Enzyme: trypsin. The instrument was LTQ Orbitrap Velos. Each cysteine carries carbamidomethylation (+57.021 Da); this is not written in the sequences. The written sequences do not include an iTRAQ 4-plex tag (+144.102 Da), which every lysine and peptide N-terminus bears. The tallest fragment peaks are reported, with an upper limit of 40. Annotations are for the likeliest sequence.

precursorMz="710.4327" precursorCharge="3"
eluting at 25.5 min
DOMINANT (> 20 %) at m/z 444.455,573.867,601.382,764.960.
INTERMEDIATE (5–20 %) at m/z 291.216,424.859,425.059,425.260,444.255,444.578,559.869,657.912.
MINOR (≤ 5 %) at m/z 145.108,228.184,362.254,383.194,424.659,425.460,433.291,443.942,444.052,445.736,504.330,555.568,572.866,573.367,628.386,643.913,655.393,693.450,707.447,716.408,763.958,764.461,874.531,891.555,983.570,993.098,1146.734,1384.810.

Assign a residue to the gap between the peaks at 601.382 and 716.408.
For a gap of 115.026, the match is aspartate (D), with residue mass 115.027.

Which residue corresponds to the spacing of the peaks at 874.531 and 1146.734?
For a gap of 272.203, the match is lysine (K) with an iTRAQ 4-plex tag, with residue mass 272.197.

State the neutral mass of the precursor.
The m/z less the proton mass (1.00728), all multiplied by 3, is 2128.276 Da.

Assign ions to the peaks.
- 291.216: y1 +K
- 362.254: y2 +A
- 433.291: y3 +A
- 601.382: y5 +PA
- 716.408: y6 +D
- 983.570: y9 +PAV
- 628.386: y10^2+ +K
- 874.531: b6
- 1146.734: b7 +K
- 573.867: b7^2+
- 657.912: b9^2+ +PA
- 707.447: b10^2+ +V
- 764.960: b11^2+ +D
- 573.367: b3-H2O
- 383.194: internal-PAVD
- 145.108: tag ion

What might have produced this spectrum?
KSSPSVKPAVDPAAAK (prob. 0.99)

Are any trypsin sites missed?
1 altogether: after K1.

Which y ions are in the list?
y1, y2, y3, y5, y6, y9 and y10.

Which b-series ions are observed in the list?
b6, b7, b9, b10 and b11.